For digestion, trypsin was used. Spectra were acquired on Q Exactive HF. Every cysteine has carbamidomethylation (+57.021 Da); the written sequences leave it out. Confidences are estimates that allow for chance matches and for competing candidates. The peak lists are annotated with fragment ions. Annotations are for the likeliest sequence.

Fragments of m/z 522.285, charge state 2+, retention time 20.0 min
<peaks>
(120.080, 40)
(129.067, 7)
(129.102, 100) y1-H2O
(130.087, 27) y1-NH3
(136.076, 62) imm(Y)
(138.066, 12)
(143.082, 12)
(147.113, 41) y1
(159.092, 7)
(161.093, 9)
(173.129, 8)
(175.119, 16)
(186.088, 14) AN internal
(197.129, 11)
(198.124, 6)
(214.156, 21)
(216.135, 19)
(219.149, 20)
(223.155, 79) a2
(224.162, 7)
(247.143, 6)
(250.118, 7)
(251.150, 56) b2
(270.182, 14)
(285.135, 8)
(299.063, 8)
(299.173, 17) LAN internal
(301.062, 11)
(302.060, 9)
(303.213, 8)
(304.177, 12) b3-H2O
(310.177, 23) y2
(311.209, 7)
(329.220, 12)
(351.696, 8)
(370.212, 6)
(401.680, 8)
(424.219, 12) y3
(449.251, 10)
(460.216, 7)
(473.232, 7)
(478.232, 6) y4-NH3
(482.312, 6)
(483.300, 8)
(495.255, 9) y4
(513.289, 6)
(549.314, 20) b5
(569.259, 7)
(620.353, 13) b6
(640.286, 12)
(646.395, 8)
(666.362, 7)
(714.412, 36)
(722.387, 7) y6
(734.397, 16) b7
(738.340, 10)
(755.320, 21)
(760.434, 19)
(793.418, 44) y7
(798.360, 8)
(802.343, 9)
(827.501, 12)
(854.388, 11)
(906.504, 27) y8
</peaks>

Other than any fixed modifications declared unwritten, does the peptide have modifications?
No reportable modification.

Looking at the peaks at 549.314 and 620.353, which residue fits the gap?
Observed difference: 71.039. Matching residue: alanine (A). Residue mass: 71.037.

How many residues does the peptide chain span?
9 residues.

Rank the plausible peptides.
HLANLANYK (99%)

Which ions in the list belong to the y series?
y1, y2, y3, y4, y6, y7 and y8.

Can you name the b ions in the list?
b2, b5, b6 and b7.